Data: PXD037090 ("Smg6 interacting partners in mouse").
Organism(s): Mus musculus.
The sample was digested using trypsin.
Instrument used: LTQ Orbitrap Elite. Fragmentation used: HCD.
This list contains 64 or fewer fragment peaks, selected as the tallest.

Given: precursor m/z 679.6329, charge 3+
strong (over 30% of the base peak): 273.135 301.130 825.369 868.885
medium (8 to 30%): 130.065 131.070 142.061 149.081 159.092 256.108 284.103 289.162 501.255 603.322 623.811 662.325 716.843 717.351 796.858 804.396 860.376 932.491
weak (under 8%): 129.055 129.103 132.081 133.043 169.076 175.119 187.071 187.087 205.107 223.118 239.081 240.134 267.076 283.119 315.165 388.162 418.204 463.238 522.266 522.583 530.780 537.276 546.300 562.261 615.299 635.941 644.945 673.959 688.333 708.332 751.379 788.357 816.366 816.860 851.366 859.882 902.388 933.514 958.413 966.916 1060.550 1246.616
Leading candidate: NWSGC(+57.02)GEGEQKSNGKENR (very high)
Chemical formula: C80H125N29O32S | Calculated monoisotopic mass: 2035.8766 Da | Mass error: +0.1 ppm | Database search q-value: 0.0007 | Organism: Mus musculus | Residues the ladder does not order: N1-W2, G8-E9, S12-N13
Interpreted peaks: y16++ = 868.885, a2 = 273.135, y15++ = 825.369, b2 = 301.130, imm. W = 159.092, y7 = 804.396, b2-NH3 = 284.103, y13++ = 716.843, y11++ = 623.811, y16-NH3++ = 860.376, y2 = 289.162, y14++ = 796.858, y8 = 932.491, y5 = 603.322, y3 = 418.204, y16-H2O++ = 859.882, y11 = 1246.616, b2-H2O = 283.119, y15-NH3++ = 816.860, y9 = 1060.550, y1 = 175.119, b3 = 388.162, y12++ = 688.333, imm. C(cam) = 133.043, y9-NH3++ = 522.266, y11-NH3++ = 615.299, int. GKE = 315.165, y4 = 546.300, int. GE = 187.071, precursor-NH3+++ = 673.959, y9++ = 530.780, y13-NH3++ = 708.332, y15-H2O++ = 816.366